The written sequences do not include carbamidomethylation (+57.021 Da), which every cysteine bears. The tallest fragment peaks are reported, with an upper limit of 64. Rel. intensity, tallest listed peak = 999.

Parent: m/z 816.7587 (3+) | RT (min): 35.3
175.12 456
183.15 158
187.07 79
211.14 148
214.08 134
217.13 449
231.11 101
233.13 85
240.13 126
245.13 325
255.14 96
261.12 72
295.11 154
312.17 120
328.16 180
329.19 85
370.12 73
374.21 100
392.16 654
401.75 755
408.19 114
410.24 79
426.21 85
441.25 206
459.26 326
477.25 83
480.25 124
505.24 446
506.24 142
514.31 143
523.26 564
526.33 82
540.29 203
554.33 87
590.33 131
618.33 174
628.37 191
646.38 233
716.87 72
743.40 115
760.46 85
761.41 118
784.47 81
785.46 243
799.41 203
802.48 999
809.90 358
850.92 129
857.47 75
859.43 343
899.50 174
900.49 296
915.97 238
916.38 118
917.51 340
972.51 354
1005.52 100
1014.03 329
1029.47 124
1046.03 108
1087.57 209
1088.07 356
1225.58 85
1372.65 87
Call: IPFM(+15.99)LIVGEEEEKN(+0.98)GTISIRR
Certainty: almost certain
Also possible: -
Mods: oxidation on M4 and deamidation on N14
Formula: C107H178N28O35S
Precursor mass error: -7.6 ppm
Share of listed intensity explained: 68%
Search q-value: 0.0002
Order not fixed by the main ion series: I1-P2, G8-E9, E10-K13, G15-R20
Identified fragments:
175.12 y1
183.15 a2
187.07 int GE
211.14 b2
217.13 int PF-CO
233.13 int M(+15.99)L-CO
245.13 int PF
261.12 int M(+15.99)L
295.11 int FM(+15.99)
374.21 int M(+15.99)LI
392.16 int PFM(+15.99)
401.75 y7++
408.19 int FM(+15.99)L
441.25 b4-CH4SO
459.26 y8++
477.25 a4
505.24 b4
514.31 y4-NH3
554.33 b5-CH4SO
590.33 a5
618.33 b5
716.87 y12++
784.47 y7-H2O
785.46 y7-NH3
802.48 y7
809.90 y14++
850.92 y15-NH3++
859.43 y15++
899.50 y8-H2O
900.49 y8-NH3
915.97 y16++
917.51 y8
972.51 y17++
1014.03 y18-CH4SO++
1046.03 y18++

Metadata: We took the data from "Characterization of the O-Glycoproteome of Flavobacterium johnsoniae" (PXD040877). Taxon: Flavobacterium johnsoniae UW101. The sample: strain: UW101; material: soluble fraction; extract: SDS-PAGE gel bands, trypsin digest. Proteolysis was carried out with trypsin. For these measurements the instrument was Orbitrap Fusion Lumos.